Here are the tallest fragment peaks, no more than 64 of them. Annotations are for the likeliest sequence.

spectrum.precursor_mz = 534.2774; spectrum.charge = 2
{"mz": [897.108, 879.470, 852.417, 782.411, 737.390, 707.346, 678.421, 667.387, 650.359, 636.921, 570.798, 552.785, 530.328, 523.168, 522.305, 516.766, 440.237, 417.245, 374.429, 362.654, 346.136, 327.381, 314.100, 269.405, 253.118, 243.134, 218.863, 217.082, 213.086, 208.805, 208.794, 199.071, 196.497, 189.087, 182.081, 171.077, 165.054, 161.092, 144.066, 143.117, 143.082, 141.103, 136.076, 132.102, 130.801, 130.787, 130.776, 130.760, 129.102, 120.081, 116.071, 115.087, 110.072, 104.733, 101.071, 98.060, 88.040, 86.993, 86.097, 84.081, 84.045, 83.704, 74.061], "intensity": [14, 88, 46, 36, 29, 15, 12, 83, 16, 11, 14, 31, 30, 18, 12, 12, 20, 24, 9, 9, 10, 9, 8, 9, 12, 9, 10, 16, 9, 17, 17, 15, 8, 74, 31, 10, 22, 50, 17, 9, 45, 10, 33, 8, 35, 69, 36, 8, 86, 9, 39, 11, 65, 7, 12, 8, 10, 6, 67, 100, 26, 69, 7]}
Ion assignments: y1 +I at 132.102; y3 +RE at 417.245; y4 +I at 530.328; y5 +H at 667.387; y6 +D at 782.411; y7 +P at 879.470; y7(2+) at 440.237; b2 +ST at 189.087; y2-H2O at 243.134; y5-NH3 at 650.359; b2-H2O at 171.077; a2 at 161.092; Imm-T at 74.061; Imm-E-H2O at 84.045; Imm-L/I at 86.097; Imm-D at 88.040; Imm-H at 110.072
Suggested sequence: STPDHIREI
Confidence: 99%
Other contenders: n/a
Mods: none; Elemental formula: C45H74N14O16; Monoisotopic mass: 1066.5407 Da; Error: -0.4 ppm; Protein: Methionine synthase (MTR, Q99707); Residues: 326-334; Organism: Homo sapiens; Measured neutral mass: 1066.540 Da

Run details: The specimen is from Homo sapiens. Sample conditions: material: leukemic blasts; clinical group: acute myeloid leukemia; extract: MHC class I peptides. The workflow contained no protease digestion step. Instrument of acquisition: Q Exactive HF.